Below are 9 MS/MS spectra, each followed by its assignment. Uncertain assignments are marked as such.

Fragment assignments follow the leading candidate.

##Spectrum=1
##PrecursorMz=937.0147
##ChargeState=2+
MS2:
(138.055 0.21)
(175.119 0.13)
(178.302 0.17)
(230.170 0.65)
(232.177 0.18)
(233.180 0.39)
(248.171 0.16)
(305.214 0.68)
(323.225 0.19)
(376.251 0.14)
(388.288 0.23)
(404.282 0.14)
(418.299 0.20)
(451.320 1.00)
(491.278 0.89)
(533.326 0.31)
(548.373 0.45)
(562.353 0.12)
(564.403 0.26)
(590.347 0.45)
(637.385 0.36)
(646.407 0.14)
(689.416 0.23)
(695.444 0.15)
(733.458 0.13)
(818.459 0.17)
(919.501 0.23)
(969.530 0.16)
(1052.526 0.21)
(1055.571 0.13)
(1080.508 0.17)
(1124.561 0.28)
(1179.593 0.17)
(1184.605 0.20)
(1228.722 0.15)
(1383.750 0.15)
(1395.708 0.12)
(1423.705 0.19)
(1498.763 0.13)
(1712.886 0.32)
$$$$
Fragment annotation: 451.32 [y1 +K[TMTpro]] | 637.39 [y3 +GE] | 1055.57 [y6 +SW[Dioxidation]I] | 1184.61 [y7 +E] | 376.25 [b1 +[TMTpro]-A] | 491.28 [b2 +D] | 590.35 [b3 +V] | 689.42 [b4 +V] | 818.46 [b5 +E] | 562.35 [a3] | 305.21 [cleaved tag]
Possible peptides:
1. [TMTpro]-ADVVESW[Dioxidation]IGEK[TMTpro] (0.85)
Bonds covered: 7 of 10
Observed mass: 1872.015 Da
Order taken from the database: S6-I8, G9-E10

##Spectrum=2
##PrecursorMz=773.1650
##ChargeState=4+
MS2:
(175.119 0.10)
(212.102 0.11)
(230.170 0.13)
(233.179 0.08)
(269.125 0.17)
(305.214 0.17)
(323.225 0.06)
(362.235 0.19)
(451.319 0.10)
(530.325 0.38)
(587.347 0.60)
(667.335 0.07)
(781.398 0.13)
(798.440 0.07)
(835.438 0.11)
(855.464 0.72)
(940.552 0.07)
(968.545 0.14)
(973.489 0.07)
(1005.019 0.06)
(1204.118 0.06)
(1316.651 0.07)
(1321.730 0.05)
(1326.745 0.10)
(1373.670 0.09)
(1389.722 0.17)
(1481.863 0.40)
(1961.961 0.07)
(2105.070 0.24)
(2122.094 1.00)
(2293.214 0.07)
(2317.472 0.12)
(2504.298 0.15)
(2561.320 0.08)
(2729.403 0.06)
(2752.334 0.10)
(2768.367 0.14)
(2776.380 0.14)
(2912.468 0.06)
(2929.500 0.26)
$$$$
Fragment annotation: 175.12 [y1 +R] | 781.40 [y9] | 667.34 [y14(2+)] | 1005.02 [y18(2+)] | 2122.09 [y19 +P[Oxidation]] | 362.24 [b1 +[TMTpro]-G] | 530.33 [b3 +PA] | 587.35 [b4 +G] | 798.44 [b6 +PN] | 855.46 [b7 +G] | 968.55 [b8 +I] | 1373.67 [y15-NH3] | 2105.07 [y19-NH3] | 940.55 [a8] | 212.10 [internal-PN] | 269.13 [internal-GPN] | 305.21 [cleaved tag]
Possible peptides:
1. [TMTpro]-GPAGPNGIP[Oxidation]GEK[TMTpro]GPP[Oxidation]GERGGP[Oxidation]GPAGPR (0.30)
Observed mass: 3088.631 Da

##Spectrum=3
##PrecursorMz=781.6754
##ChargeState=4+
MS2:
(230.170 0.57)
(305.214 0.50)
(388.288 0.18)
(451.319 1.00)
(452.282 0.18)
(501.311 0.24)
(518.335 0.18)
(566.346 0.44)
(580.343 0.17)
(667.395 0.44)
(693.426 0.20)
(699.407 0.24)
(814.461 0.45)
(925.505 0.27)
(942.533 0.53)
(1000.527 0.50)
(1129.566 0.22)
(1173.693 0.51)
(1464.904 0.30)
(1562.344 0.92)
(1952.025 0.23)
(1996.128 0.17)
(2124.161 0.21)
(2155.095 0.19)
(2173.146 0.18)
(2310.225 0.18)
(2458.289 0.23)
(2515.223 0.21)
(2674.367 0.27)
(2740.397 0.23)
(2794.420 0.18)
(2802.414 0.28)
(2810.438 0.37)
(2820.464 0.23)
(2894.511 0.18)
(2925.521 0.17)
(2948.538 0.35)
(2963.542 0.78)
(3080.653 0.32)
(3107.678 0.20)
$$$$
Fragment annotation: 451.32 [y1 +K[TMTpro]] | 566.35 [y2 +D] | 667.40 [y3 +T] | 814.46 [y4 +F] | 1000.53 [y6 +GE] | 1129.57 [y7 +E] | 518.34 [b2 +[TMTpro]-GR] | 942.53 [b6] | 2124.16 [b13] | 2310.23 [b15 +GE] | 501.31 [b2-NH3] | 699.41 [b4-NH3] | 925.51 [b6-NH3] | 1562.34 [precursor(2+)] | 305.21 [cleaved tag]
Possible peptides:
1. [TMTpro]-GRPTPEITW[Trp->Kynurenin]SK[TMTpro]EEGEFTDK[TMTpro] (0.35)
Observed mass: 3122.672 Da

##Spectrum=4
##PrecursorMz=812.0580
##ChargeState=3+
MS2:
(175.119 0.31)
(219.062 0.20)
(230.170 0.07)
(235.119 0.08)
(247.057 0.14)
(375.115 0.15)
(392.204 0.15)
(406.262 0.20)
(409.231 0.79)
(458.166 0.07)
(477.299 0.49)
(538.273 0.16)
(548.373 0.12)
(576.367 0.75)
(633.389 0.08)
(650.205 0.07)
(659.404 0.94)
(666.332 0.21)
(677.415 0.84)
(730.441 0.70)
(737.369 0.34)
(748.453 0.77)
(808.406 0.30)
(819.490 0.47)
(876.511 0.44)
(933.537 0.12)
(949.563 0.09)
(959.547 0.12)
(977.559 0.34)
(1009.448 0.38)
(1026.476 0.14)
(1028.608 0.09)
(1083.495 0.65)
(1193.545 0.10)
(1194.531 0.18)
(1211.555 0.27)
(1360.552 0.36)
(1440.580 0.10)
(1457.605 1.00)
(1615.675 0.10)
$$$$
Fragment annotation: 175.12 [y1 +R] | 409.23 [y3 +PH] | 538.27 [y4 +E] | 666.33 [y5 +Q] | 737.37 [y6 +A] | 808.41 [y7 +A] | 1026.48 [y8 +W[+31.9898]] | 1083.50 [y9 +G] | 1211.56 [y10 +Q] | 1360.55 [y11 +C[+45.9877]] | 1457.61 [y12 +P] | 1615.68 [y14 +GT] | 406.26 [b1 +[+304.2071]-T] | 477.30 [b2 +A] | 576.37 [b3 +V] | 677.42 [b4 +T] | 748.45 [b5 +A] | 819.49 [b6 +A] | 876.51 [b7 +G] | 977.56 [b8 +T] | 392.20 [y3-NH3] | 1009.45 [y8-NH3] | 1193.55 [y10-H2O] | 1194.53 [y10-NH3] | 1440.58 [y12-NH3] | 659.40 [b4-H2O] | 730.44 [b5-H2O] | 959.55 [b8-H2O] | 548.37 [a3] | 949.56 [a8] | 219.06 [internal-PC[+45.9877]-CO] | 235.12 [internal-PH] | 247.06 [internal-PC[+45.9877]] | 375.12 [internal-PC[+45.9877]Q] | 650.21 [internal-PC[+45.9877]QGW[+31.9898]]
Possible peptides:
1. [+304.2071]-TAVTAAGTPC[+45.9877]QGW[+31.9898]AAQEPHR (0.40)
Observed mass: 2433.152 Da

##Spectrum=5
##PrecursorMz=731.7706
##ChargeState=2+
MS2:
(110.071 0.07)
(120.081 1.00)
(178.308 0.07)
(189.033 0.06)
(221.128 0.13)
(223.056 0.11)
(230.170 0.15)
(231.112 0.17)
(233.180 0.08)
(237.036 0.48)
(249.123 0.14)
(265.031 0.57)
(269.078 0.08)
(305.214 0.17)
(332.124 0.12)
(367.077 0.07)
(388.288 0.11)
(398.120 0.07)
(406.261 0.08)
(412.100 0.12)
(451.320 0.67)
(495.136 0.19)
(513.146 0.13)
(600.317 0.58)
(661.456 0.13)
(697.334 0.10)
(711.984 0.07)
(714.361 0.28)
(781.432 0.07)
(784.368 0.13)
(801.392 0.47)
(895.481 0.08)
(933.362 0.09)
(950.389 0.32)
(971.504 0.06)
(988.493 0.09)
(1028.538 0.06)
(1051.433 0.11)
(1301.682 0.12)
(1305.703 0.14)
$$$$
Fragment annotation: 451.32 [y1 +K[+304.2071]] | 600.32 [y2 +C[+45.9877]] | 714.36 [y3 +N] | 801.39 [y4 +S] | 950.39 [y5 +C[+45.9877]] | 1051.43 [y6 +T] | 265.03 [b2 +DC[+45.9877]] | 412.10 [b3 +F] | 513.15 [b4 +T] | 697.33 [y3-NH3] | 784.37 [y4-NH3] | 933.36 [y5-NH3] | 495.14 [b4-H2O] | 237.04 [a2] | 221.13 [internal-FT-CO] | 231.11 [internal-FT-H2O] | 249.12 [internal-FT] | 398.12 [internal-C[+45.9877]FT] | 120.08 [imm. F] | 305.21 [cleaved tag]
Possible peptides:
1. DC[+45.9877]FTC[+45.9877]SNC[+45.9877]K[+304.2071] (0.90)
Organism: Mus musculus
Observed mass: 1461.527 Da

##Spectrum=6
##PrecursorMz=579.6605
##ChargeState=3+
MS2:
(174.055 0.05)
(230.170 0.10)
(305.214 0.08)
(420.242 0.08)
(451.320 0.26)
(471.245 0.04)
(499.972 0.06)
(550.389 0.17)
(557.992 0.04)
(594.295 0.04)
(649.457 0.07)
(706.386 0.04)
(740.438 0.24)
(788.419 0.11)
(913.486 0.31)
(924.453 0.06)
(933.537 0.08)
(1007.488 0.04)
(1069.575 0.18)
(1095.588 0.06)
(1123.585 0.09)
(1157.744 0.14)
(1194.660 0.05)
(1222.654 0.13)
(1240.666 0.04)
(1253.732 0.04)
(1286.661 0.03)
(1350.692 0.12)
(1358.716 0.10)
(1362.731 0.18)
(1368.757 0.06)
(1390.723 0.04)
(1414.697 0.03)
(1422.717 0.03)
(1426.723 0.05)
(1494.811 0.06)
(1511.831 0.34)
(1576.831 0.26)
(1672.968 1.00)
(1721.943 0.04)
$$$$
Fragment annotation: 451.32 [y1 +K[TMTpro]] | 550.39 [y2 +V] | 649.46 [y3 +V] | 420.24 [b1 +[TMTpro]-D] | 471.25 [b4(2+) +RFW[Dioxidation]] | 594.30 [b6(2+) +M[Oxidation]V] | 1286.66 [b7 +V] | 1253.73 [y7-CH4SO] | 706.39 [b3-NH3] | 924.45 [b4-NH3] | 1123.59 [b6-CH4SO] | 1222.65 [b7-CH4SO] | 305.21 [cleaved tag]
Possible peptides:
1. [TMTpro]-DRFW[Dioxidation]M[Oxidation]VVK[TMTpro] (0.90)
Bonds covered: 5 of 7
Organism: Mus musculus
Observed mass: 1735.960 Da
Order taken from the database: R2-W4

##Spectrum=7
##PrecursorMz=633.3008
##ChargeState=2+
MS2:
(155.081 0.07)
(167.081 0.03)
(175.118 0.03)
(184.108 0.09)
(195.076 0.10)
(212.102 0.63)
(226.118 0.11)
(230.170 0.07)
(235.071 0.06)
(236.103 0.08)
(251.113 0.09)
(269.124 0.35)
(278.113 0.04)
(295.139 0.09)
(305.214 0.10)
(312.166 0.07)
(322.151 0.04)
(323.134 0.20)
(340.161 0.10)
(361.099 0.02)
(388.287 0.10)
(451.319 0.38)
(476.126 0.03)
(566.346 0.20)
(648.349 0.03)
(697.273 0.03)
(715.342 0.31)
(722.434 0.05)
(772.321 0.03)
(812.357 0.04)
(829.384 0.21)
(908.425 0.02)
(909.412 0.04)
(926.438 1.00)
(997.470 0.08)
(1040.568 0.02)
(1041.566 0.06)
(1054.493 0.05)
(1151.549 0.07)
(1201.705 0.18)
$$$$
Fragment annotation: 451.32 [y1 +K[+304.2071]] | 566.35 [y2 +D] | 715.34 [y3 +C[+45.9877]] | 829.38 [y4 +N] | 926.44 [y5 +P] | 997.47 [y6 +A] | 1054.49 [y7 +G] | 1151.55 [y8 +P] | 212.10 [b2 +NP] | 269.12 [b3 +G] | 340.16 [b4 +A] | 812.36 [y4-NH3] | 908.43 [y5-H2O] | 909.41 [y5-NH3] | 195.08 [b2-NH3] | 251.11 [b3-H2O] | 322.15 [b4-H2O] | 323.13 [b4-NH3] | 184.11 [a2] | 312.17 [a4] | 155.08 [internal-PG] | 226.12 [internal-PGA] | 361.10 [internal-PNC[+45.9877]] | 476.13 [internal-PNC[+45.9877]D] | 305.21 [cleaved tag]
Possible peptides:
1. NPGAPNC[+45.9877]DK[+304.2071] (0.90)
Organism: Mus musculus
Observed mass: 1264.587 Da

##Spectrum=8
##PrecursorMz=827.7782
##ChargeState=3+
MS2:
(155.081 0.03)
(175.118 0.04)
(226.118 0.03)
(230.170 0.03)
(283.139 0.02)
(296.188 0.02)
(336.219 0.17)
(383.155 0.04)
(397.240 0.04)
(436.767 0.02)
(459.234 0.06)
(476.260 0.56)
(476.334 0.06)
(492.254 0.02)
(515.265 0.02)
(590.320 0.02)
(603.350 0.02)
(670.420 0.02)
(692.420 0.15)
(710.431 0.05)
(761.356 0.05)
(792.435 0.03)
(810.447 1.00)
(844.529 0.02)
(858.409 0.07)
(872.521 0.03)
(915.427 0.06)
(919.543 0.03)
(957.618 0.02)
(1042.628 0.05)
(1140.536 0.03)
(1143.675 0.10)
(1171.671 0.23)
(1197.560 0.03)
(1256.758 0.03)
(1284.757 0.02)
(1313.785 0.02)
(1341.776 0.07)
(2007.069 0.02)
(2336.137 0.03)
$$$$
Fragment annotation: 175.12 [y1 +R] | 476.26 [y4 +PGF] | 761.36 [y7 +P[Oxidation]GD] | 858.41 [y8 +P] | 915.43 [y9 +G] | 1140.54 [y11 +PQ] | 1197.56 [y12 +G] | 872.52 [b6] | 436.77 [b6(2+)] | 1042.63 [b8 +LG] | 1171.67 [b9 +E] | 1284.76 [b10 +I] | 1341.78 [b11 +G] | 459.23 [y4-NH3] | 844.53 [a6] | 1143.68 [a9] | 1256.76 [a10] | 1313.79 [a11] | 283.14 [internal-GPQ] | 383.16 [internal-PP[Oxidation]GD]
Possible peptides:
1. [TMTpro]-RGLP[Oxidation]GALGEIGPQGPP[Oxidation]GDPGFR (0.40)
Observed mass: 2480.313 Da

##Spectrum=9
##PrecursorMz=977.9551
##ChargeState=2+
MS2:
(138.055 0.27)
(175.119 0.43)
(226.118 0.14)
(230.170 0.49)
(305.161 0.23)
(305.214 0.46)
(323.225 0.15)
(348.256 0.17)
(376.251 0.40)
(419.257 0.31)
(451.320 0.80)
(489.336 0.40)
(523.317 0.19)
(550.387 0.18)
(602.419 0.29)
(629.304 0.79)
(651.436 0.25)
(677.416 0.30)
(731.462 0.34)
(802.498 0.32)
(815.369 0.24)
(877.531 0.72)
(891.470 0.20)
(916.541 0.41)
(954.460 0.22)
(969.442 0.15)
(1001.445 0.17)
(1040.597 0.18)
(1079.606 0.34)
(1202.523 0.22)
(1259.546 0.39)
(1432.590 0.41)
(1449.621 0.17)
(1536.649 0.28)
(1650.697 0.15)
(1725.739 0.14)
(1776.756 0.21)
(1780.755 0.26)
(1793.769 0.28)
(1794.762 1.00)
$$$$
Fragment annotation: 175.12 [y1 +R] | 629.30 [y5] | 815.37 [y7 +GE] | 1001.45 [y8 +W] | 1202.52 [y10 +SN] | 1259.55 [y11 +G] | 1449.62 [y12 +W[Trp->Kynurenin]] | 1536.65 [y13 +S] | 419.26 [b1 +[TMTpro]-N] | 954.46 [b6] | 305.16 [y2-NH3] | 1432.59 [y12-NH3] | 969.44 [precursor-NH3(2+)] | 305.21 [cleaved tag]
Possible peptides:
1. [TMTpro]-NSW[Trp->Kynurenin]GSNWGESGYFR (0.90)
Bonds covered: 8 of 13
Organism: Mus musculus
Observed mass: 1953.896 Da
Order taken from the database: S5-N6, G8-E9, S10-F13

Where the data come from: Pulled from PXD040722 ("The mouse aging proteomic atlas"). The sample derives from Mus musculus. Enzymatic digestion was performed using trypsin. The mass spectrometer was Orbitrap Fusion Lumos.